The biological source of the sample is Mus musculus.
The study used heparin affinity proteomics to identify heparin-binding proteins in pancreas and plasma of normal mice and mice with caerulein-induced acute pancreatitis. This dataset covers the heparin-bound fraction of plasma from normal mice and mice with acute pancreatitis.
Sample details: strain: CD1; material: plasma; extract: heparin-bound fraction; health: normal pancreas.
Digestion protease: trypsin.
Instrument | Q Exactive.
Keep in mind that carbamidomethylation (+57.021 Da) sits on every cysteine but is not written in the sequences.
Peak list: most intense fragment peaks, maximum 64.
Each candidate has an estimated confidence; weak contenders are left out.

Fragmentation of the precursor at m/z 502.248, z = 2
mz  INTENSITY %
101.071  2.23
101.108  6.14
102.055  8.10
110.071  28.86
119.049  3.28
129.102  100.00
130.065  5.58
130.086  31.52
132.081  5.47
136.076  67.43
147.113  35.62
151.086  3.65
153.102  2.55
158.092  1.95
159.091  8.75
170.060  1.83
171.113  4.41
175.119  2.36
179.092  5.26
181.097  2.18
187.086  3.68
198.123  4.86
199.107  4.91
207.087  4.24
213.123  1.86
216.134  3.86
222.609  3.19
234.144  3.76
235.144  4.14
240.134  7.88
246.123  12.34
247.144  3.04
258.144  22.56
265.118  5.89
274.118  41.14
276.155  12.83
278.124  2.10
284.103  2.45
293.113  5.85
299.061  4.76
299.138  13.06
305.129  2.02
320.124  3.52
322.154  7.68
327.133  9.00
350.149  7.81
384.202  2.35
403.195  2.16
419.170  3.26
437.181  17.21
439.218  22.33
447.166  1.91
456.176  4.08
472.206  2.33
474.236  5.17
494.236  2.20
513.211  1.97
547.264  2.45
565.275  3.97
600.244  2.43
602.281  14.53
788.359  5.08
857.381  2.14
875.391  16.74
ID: KSWYYEK (confidence 0.99)
Mods: none
Monoisotopic mass: 1002.4811 Da
Matched intensity: 80%
Backbone bonds with an ion: 6 of 6
From protein: Coagulation factor V (F5, O88783)
Residues: 1740-1746
Taxon: Mus musculus
Neutral mass: 1002.481 Da
Peaks accounted for: 101.11 (a1), 102.06 (immonium E), 129.10 (y1-18), 130.09 (y1-17), 136.08 (immonium Y), 147.11 (y1), 159.09 (immonium W), 198.12 (b2-18), 199.11 (b2-17), 216.13 (b2), 246.12 (internal SW-28), 258.14 (y2-18), 265.12 (internal YE-28), 274.12 (internal SW), 276.16 (y2), 293.11 (internal YE), 299.14 (internal YY-28), 322.15 (internal WY-28), 327.13 (internal YY), 350.15 (internal WY), 384.20 (b3-18), 419.17 (internal SWY-18), 437.18 (internal SWY), 439.22 (y3), 456.18 (internal YYE), 513.21 (internal WYY), 547.26 (b4-18), 565.28 (b4), 600.24 (internal SWYY), 602.28 (y4), 788.36 (y5), 857.38 (b6), 875.39 (y6)